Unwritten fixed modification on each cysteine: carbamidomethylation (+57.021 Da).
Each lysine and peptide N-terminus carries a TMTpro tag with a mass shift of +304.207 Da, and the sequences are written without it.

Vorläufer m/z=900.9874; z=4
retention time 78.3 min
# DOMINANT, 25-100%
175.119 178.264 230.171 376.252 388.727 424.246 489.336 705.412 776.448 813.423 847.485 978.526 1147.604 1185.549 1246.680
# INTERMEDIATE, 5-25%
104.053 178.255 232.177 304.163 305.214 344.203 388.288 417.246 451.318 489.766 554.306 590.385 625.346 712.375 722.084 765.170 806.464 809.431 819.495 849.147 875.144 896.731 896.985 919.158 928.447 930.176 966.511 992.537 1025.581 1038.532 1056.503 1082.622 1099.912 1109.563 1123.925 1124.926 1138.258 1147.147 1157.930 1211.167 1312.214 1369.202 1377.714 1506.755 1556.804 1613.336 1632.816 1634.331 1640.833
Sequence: AITDAAMMAEELKKEQDTSAHLER
Confidence: 99%
Chemical formula: C135[13C]21H261N35[15N]6O50S2
Calculated monoisotopic mass: 3599.9109 Da
Precursor error: +2.7 ppm
Bonds covered: 21 of 23
Precursor neutral mass: 3599.920 Da
Assigned peaks: 175.119 y1; 304.163 y2; 417.246 y3; 554.306 y4; 625.346 y5; 712.375 y6; 813.423 y7; 928.447 y8; 1056.503 y9; 1185.549 y10; 809.431 y11²⁺; 1025.581 y12²⁺; 1211.167 y15²⁺; 1246.680 y16²⁺; 1312.214 y17²⁺; 875.144 y17³⁺; 1377.714 y18²⁺; 1556.804 y22²⁺; 1613.336 y23²⁺; 376.252 b1; 489.336 b2; 590.385 b3; 705.412 b4; 776.448 b5; 847.485 b6; 978.526 b7; 1109.563 b8; 992.537 b13²⁺; 849.147 b15³⁺; 930.176 b17³⁺; 1369.202 y18-NH3²⁺; 819.495 a6; 896.731 p-NH3⁴⁺; 104.053 imm M; 305.214 cleaved tag; 896.985 p-NH3⁴⁺ iso1

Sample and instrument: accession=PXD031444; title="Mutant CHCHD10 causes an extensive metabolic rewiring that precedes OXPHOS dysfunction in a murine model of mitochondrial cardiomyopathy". The analysed material came from Mus musculus. Experimental condition: material: heart. The proteins had been digested by trypsin. These are HCD spectra acquired on Orbitrap Fusion Lumos.